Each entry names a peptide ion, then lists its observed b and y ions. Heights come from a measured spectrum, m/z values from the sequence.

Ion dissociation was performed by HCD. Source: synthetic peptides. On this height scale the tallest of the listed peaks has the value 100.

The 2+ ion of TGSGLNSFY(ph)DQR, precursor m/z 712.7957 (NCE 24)
159.076	7	b2+
175.119	9	y1+
246.108	8	b3+
303.130	10	b4+
303.178	50	y2+
416.214	31	b5+
418.204	10	y3+
505.192	7	y7++
530.257	17	b6+
561.734	4	y8++
590.245	15	y9++
617.289	6	b7+
633.761	31	y10++
661.234	37	y4+
662.272	13	y11++
764.357	4	b8+
808.303	41	y5+
895.335	80	y6+
1007.387	2	b9+
1009.378	100	y7+
1122.414	29	b10+
1179.483	16	y9+
1250.473	1	b11+
1266.515	4	y10+

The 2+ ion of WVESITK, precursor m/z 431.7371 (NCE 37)
147.113	45	y1+
248.160	100	y2+
286.155	6	b2+
361.245	15	y3+
448.277	33	y4+
577.319	31	y5+
676.388	32	y6+

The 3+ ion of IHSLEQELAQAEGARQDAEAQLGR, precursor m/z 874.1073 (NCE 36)
175.119	11	y1+
232.140	3	y2+
251.150	67	b2+
338.182	19	b3+
345.224	2	y3+
544.320	13	y5+
636.326	20	y12++
673.363	2	y6+
736.366	5	y14++
744.400	30	y7+
800.395	9	y15++
835.914	14	y16++
837.410	3	b7+
859.427	5	y8+
892.456	25	y17++
956.977	21	y18++
987.485	7	y9+
1021.006	24	y19++
1085.528	25	y20++
1142.070	30	y21++
1185.586	100	y22++

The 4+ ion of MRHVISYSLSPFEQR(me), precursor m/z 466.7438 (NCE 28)
189.135	15	y1+
262.642	2	b4++
288.149	6	b2+
317.193	39	y2+
319.184	9	b5++
345.682	100	y5++
362.700	16	b6++
363.195	7	b9+++
389.198	8	y6++
392.206	4	b10+++
425.208	11	b3+
444.231	21	b7++
446.236	68	y3+
487.747	56	b8++
524.276	23	b4+
526.275	2	y13+++
544.289	8	b9++
578.309	2	y14+++
587.805	17	b10++
593.304	87	y4+
637.360	33	b5+
690.357	96	y5+
724.392	13	b6+
777.389	9	y6+
887.456	12	b7+
974.488	21	b8+

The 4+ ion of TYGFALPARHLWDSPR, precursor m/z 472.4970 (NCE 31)
175.119	3	y1+
265.118	5	b2+
272.172	3	y2+
322.140	3	b3+
359.204	27	y3+
412.220	11	y10+++
449.914	2	y11+++
474.231	7	y4+
541.623	2	y14+++
569.299	4	y9++
617.826	100	y10++
660.310	9	y5+
674.368	17	y11++
709.886	38	y12++
773.394	2	y6+
783.420	3	y13++
811.931	6	y14++
910.453	3	y7+

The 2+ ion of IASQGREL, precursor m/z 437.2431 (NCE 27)
185.128	32	b2+
272.160	3	b3+
301.666	2	y5++
345.182	10	y6++
371.696	8	b7++
380.701	3	y7++
474.267	21	y4+
602.326	12	y5+
689.358	100	y6+
742.384	5	b7+
760.395	51	y7+

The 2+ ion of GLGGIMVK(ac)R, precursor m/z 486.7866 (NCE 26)
171.113	25	b2+
175.119	7	y1+
228.134	14	b3+
285.156	20	b4+
288.170	2	y4++
345.224	12	y2+
398.240	7	b5+
401.734	5	y7++
444.293	26	y3+
458.276	3	y8++
575.333	86	y4+
688.417	16	y5+
745.439	21	y6+
802.460	100	y7+

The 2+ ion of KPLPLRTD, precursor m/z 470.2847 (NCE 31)
226.155	7	b2+
301.169	8	y5++
339.239	9	b3+
357.711	1	y6++
406.237	7	y7++
504.278	2	y4+
601.330	82	y5+
714.414	30	y6+
811.467	100	y7+

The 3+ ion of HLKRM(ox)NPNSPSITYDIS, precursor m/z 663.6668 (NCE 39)
106.050	17	y1+
110.071	83	immonium H
219.134	26	y2+
251.150	91	b2+
379.245	3	b3+
398.716	7	b6++
447.242	4	b7++
504.264	17	b8++
535.346	7	b4+
547.780	71	b9++
596.306	22	b10++
639.822	100	b11++
696.364	50	b12++
746.888	28	b13++
796.425	20	b6+
828.420	5	b14++
885.933	21	b15++
893.477	4	b7+
1007.520	9	b8+
1094.552	9	b9+

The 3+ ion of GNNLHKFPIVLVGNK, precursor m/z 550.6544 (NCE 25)
131.081	5	y2++
147.113	17	y1+
172.072	12	b2+
261.156	5	y2+
286.115	14	b3+
315.203	5	y6++
318.177	28	y3+
399.199	6	b4+
406.214	32	b7++
417.246	46	y4+
420.271	68	y8++
454.741	35	b8++
493.805	12	y9++
511.283	74	b9++
530.330	79	y5+
536.258	11	b5+
557.853	12	y10++
560.817	46	b10++
617.359	29	b11++
626.382	32	y11++
629.398	100	y6+
664.353	14	b6+
666.893	10	b12++
682.924	9	y12++
739.946	12	y13++
742.482	19	y7+
811.421	40	b7+
839.535	38	y8+
986.603	7	y9+
1021.558	8	b9+
1120.626	3	b10+

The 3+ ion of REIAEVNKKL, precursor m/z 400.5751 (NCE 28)
132.102	15	y1+
235.640	5	b4++
251.671	6	y4++
260.197	27	y2+
286.151	31	b2+
300.161	3	b5++
301.205	26	y5++
365.727	5	y6++
388.292	16	y3+
399.235	95	b3+
401.245	31	y7++
470.272	100	b4+
470.764	1	b8++
502.335	41	y4+
534.812	17	b9++
599.315	99	b5+
601.403	21	y5+
698.383	11	b6+
730.446	9	y6+
801.483	2	y7+
812.426	7	b7+
940.521	6	b8+